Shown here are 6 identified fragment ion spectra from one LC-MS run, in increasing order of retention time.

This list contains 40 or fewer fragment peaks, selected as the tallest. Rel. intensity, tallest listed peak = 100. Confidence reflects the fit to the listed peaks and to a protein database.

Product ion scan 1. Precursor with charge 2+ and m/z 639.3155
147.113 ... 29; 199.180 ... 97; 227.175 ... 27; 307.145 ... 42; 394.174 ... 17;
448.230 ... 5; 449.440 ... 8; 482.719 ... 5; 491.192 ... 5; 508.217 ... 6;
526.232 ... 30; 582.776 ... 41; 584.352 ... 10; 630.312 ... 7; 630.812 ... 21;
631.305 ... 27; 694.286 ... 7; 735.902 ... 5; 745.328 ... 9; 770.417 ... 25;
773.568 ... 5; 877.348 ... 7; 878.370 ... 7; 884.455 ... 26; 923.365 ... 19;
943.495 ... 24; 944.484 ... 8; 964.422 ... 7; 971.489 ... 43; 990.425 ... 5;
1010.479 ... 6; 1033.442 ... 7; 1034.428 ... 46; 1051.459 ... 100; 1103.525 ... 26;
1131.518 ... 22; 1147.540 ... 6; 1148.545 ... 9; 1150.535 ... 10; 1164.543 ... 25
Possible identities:
- IISNRGENSC(cam)K (confidence 99%)
Mods: carbamidomethylation on C10
Bonds covered: 8 of 10
Species: Homo sapiens
Order not shown by the fragments: N4-R5, G6-E7
What each peak is: y1 at 147.113 | a2 at 199.180 | b2 at 227.175 | y2 at 307.145 | y3 at 394.174 | y8++ at 482.719 | y4-NH3 at 491.192 | y4 at 508.217 | y9++ at 526.232 | y10++ at 582.776 | b5 at 584.352 | parent-H2O++ at 630.312 | parent-NH3++ at 630.812 | y6 at 694.286 | b7 at 770.417 | b8 at 884.455 | a9 at 943.495 | y8 at 964.422 | b9 at 971.489 | y9-H2O at 1033.442 | y9-NH3 at 1034.428 | y9 at 1051.459 | a10 at 1103.525 | b10 at 1131.518 | y10 at 1164.543

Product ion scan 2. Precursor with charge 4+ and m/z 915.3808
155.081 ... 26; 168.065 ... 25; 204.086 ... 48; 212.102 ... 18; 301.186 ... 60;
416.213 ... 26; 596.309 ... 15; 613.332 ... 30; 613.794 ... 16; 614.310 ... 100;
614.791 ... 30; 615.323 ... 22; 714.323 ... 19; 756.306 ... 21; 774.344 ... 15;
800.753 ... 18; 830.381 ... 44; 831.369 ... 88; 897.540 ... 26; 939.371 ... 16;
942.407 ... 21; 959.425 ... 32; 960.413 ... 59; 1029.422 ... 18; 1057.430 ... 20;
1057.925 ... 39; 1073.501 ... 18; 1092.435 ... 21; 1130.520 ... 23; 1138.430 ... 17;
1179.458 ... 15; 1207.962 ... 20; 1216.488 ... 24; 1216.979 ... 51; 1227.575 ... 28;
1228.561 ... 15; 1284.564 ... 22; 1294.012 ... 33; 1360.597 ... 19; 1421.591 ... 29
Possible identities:
- YADAGHVC(cam)HLC(cam)HPNC(cam)TYGC(cam)TGPGLEGC(cam)PTN(deam)GPK (confidence 90%)
Mods: carbamidomethylation on C8, carbamidomethylation on C11, carbamidomethylation on C15, carbamidomethylation on C19, carbamidomethylation on C27 and deamidation on N30
Bonds covered: 12 of 32
Species: Homo sapiens
Order not shown by the fragments: Y1-V7, C8-H12, P13-G18, C19-G21, P28-T29, G31-K33
What each peak is: internal GP at 155.081 | internal PN at 212.102 | y3 at 301.186 | y4 at 416.213 | y6-H2O at 596.309 | y6 at 614.310 | b7 at 714.323 | y7 at 774.344 | y8 at 831.369 | y9-H2O at 942.407 | y9 at 960.413 | b18++ at 1057.430 | b18++ isotope at 1057.925 | y10 at 1073.501 | y11 at 1130.520 | b20-NH3++ at 1179.458 | b21-NH3++ at 1207.962 | b21++ at 1216.488 | b21++ isotope at 1216.979 | y12 at 1227.575 | b12 at 1421.591

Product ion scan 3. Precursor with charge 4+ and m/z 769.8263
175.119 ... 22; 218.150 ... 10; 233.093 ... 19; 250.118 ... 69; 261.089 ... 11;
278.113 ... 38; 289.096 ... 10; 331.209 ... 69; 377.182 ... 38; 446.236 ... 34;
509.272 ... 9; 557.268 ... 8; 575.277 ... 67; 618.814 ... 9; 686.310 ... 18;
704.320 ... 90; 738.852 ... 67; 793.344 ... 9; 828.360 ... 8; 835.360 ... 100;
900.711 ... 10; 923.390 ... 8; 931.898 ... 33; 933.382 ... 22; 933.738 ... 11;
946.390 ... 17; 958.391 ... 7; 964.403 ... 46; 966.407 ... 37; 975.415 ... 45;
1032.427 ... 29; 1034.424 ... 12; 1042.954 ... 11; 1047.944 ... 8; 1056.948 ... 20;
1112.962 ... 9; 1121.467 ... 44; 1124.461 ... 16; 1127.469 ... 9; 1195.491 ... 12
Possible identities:
- NYVVTDHGSC(cam)VRAC(cam)GADSYEMEEDGVR (confidence 90%)
Mods: carbamidomethylation on C10 and carbamidomethylation on C14
Bonds covered: 12 of 26
Species: Homo sapiens
Order not shown by the fragments: N1-Y2, V4-H7, G8-D17, G25-V26
What each peak is: y1 at 175.119 | a2 at 250.118 | b2-NH3 at 261.089 | b2 at 278.113 | internal AC(cam)G at 289.096 | y3 at 331.209 | b3 at 377.182 | y4 at 446.236 | y5-H2O at 557.268 | y5 at 575.277 | y6-H2O at 686.310 | y6 at 704.320 | y7 at 835.360 | y24+++ at 900.711 | b17-NH3++ at 923.390 | b17++ at 931.898 | y25+++ at 933.738 | y8-H2O at 946.390 | y8 at 964.403 | b18-H2O++ at 966.407 | b18++ at 975.415 | b19-H2O++ at 1047.944 | b19++ at 1056.948 | b20-NH3++ at 1112.962 | b20++ at 1121.467 | y20++ at 1124.461 | y9 at 1127.469

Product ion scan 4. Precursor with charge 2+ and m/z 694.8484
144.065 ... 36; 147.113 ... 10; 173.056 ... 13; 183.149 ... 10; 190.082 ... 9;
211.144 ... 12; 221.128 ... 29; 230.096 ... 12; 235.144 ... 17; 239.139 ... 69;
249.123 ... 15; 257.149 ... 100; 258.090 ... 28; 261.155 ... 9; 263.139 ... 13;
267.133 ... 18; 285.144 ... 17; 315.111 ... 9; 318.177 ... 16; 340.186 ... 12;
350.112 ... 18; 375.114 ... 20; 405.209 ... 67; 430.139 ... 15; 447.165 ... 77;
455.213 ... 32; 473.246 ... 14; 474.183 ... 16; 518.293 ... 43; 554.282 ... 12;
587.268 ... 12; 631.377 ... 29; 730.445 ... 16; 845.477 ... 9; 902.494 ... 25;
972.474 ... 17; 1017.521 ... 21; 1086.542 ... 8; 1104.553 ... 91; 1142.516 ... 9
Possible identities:
- (ac)-EISDGDVIISGNK (confidence 99%)
Mods: acetylation on the N-terminus
Bonds covered: 11 of 12
Species: Homo sapiens
Order not shown by the fragments: E1-I2
What each peak is: a1 at 144.065 | y1 at 147.113 | internal DG at 173.056 | a2 at 257.149 | y2 at 261.155 | b2-H2O at 267.133 | b2 at 285.144 | y3 at 318.177 | internal SDGD at 375.114 | y4 at 405.209 | y5 at 518.293 | y6 at 631.377 | y7 at 730.445 | y8 at 845.477 | y9 at 902.494 | y10 at 1017.521 | y11-H2O at 1086.542 | y11 at 1104.553

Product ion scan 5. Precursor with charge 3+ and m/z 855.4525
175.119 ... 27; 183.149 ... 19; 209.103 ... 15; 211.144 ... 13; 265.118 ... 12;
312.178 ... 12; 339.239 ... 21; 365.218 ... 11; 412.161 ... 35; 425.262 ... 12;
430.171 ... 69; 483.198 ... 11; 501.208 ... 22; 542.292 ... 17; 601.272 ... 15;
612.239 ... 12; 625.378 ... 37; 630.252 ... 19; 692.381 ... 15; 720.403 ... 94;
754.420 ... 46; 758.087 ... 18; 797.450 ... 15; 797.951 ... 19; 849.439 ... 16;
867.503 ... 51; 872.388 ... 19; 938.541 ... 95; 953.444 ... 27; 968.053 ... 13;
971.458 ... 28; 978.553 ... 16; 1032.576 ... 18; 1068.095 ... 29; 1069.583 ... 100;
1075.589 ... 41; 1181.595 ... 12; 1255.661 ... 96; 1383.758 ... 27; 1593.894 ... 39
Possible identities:
- EYHAEGGKVPIKWMALESILHR (confidence 99%)
Mods: none
Bonds covered: 16 of 21
Species: Homo sapiens
Order not shown by the fragments: E1-Y2, G6-K8, P10-I11, S18-I19
What each peak is: y1 at 175.119 | internal PI-CO at 183.149 | internal HA at 209.103 | internal PI at 211.144 | a2 at 265.118 | y2 at 312.178 | internal PIK at 339.239 | b3-H2O at 412.161 | y3 at 425.262 | b3 at 430.171 | b4-H2O at 483.198 | b4 at 501.208 | b5-H2O at 612.239 | y5 at 625.378 | b5 at 630.252 | y11++ at 692.381 | y6 at 754.420 | y20+++ at 758.087 | y13++ at 797.450 | y13++ isotope at 797.951 | y7 at 867.503 | b8 at 872.388 | y8 at 938.541 | b9-H2O at 953.444 | y17++ at 968.053 | b9 at 971.458 | y18++ at 1032.576 | y19++ at 1068.095 | y9 at 1069.583 | b11 at 1181.595 | y10 at 1255.661 | y11 at 1383.758 | y13 at 1593.894

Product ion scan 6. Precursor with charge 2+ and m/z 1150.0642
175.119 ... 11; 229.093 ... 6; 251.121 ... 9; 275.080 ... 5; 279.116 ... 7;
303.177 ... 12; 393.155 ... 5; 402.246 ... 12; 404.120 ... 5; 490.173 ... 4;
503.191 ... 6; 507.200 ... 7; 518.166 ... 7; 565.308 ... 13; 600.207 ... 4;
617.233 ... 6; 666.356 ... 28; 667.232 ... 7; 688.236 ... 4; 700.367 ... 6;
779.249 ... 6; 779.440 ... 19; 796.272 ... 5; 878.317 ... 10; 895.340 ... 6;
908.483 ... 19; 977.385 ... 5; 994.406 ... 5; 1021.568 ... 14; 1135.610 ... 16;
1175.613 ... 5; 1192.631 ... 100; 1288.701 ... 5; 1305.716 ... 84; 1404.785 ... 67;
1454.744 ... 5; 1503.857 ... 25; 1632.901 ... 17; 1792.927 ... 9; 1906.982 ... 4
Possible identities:
- MFNNC(cam)EVVLGNLEITYVQR (confidence 99%)
Mods: carbamidomethylation on C5
Bonds covered: 17 of 18
Species: Homo sapiens
Order not shown by the fragments: M1-F2
What each peak is: y1 at 175.119 | internal NN at 229.093 | a2 at 251.121 | internal NC(cam) at 275.080 | b2 at 279.116 | y2 at 303.177 | b3 at 393.155 | y3 at 402.246 | b4-NH3 at 490.173 | internal NC(cam)EV at 503.191 | b4 at 507.200 | internal NNC(cam)E at 518.166 | y4 at 565.308 | y5 at 666.356 | b5 at 667.232 | b6-NH3 at 779.249 | y6 at 779.440 | b6 at 796.272 | b7-NH3 at 878.317 | b7 at 895.340 | y7 at 908.483 | b8-NH3 at 977.385 | b8 at 994.406 | y8 at 1021.568 | y9 at 1135.610 | y10-NH3 at 1175.613 | y10 at 1192.631 | y11 at 1305.716 | y12 at 1404.785 | y13 at 1503.857 | y14 at 1632.901 | y15 at 1792.927 | y16 at 1906.982

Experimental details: Biological source: Homo sapiens. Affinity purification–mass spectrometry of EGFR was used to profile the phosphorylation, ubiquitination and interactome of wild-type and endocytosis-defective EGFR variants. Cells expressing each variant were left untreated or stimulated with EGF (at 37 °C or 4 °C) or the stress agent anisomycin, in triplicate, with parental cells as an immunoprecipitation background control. The sample: material: cells; genotype: wild type EGFR; extract: EGFR immunoprecipitate; method: AP-MS, Q Exactive. The peptides come from proteins digested with trypsin. Fragmentation: HCD.